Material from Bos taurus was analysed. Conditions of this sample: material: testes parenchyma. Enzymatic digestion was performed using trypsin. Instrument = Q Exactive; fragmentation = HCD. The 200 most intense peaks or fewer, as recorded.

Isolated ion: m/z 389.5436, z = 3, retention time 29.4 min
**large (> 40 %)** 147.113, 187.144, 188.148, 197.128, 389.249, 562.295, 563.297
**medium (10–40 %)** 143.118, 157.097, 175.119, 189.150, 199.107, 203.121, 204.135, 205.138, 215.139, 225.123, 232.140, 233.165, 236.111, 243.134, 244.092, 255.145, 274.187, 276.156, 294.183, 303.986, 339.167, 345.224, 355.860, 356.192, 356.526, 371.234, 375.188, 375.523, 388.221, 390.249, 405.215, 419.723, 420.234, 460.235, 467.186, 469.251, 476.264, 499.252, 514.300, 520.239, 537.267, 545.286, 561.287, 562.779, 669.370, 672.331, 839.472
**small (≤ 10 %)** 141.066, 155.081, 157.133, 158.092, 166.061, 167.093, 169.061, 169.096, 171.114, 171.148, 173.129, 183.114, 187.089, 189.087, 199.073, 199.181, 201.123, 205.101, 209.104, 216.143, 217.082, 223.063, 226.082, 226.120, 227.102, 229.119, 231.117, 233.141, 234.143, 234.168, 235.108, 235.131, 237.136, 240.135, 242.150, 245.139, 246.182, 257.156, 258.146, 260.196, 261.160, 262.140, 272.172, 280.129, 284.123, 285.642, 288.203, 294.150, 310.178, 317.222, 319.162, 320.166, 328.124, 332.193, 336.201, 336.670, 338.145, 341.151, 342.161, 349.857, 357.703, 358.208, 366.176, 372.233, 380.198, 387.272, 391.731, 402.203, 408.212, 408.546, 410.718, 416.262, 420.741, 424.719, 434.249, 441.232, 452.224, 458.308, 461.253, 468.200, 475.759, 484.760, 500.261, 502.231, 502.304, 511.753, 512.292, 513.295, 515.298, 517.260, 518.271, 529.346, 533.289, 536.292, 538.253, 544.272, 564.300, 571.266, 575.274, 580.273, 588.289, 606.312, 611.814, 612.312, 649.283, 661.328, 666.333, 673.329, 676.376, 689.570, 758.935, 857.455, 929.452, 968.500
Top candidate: TPEGLSLHNAK
Probability correct: 0.90
Modifications: none
Chemical formula: C50H83N15O17
Calculated mass: 1165.6091 Da
Error: -0.1 ppm
Share of listed intensity explained: 14%
Species: Bos taurus
Assigned peaks: 147.113 [y1], 171.114 [a2], 199.107 [b2], 201.123 [y2-NH3], 235.131 [y4++], 332.193 [y3], 355.860 [y10+++], 356.192 [y10+++ iso1], 356.526 [y10+++ iso2], 391.731 [y7++], 420.234 [y8++], 452.224 [y4-NH3], 469.251 [y4], 475.759 [y9-H2O++], 484.760 [y9++], 533.289 [y10++], 669.370 [y6], 839.472 [y8], 968.500 [y9]